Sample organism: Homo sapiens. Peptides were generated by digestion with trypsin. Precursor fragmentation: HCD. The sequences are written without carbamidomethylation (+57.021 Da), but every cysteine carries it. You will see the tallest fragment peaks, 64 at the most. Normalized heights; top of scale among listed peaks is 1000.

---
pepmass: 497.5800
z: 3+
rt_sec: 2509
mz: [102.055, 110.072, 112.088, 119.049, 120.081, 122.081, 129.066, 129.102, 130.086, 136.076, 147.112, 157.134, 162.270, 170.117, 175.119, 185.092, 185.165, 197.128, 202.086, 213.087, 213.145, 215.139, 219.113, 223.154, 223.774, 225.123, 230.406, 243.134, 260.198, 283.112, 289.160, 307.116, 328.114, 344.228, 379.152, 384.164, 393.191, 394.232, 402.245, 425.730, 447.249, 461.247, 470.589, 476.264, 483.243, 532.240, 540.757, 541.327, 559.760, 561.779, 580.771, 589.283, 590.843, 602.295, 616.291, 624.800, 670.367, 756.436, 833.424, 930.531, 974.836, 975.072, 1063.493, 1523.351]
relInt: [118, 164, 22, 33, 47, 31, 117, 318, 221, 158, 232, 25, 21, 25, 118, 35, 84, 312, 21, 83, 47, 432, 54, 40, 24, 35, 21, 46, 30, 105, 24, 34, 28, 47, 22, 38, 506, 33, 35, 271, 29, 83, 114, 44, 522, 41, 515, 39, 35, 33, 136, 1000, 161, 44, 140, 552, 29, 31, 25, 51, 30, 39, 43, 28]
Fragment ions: y_1 at 175.119, y_2 at 289.160, y_3 at 402.245, y_6++ at 425.730, y_7++ at 483.243, y_8++ at 540.757, y_9++ at 589.283, y_9+++ at 393.191, y_10++ at 624.800, b_2 at 243.134, y_5-NH3 at 670.367, y_6-NH3 at 833.424, y_8-NH3++ at 532.240, y_9-NH3++ at 580.771, y_10-NH3++ at 616.291, b_2-H2O at 225.123, a_1 at 102.055, a_2 at 215.139, int PD-CO at 185.092, int PD at 213.087, int PDD at 328.114, immonium R-NH3 at 112.088, immonium Y at 136.076
Matches:
1. EIAPDDYERINR (prob. 99%)
Mods: none
Elemental formula: C63H99N19O23
Explained intensity: 62%
Bond coverage: 8 of 11
Protein's organism: Homo sapiens
Neutral mass: 1489.718 Da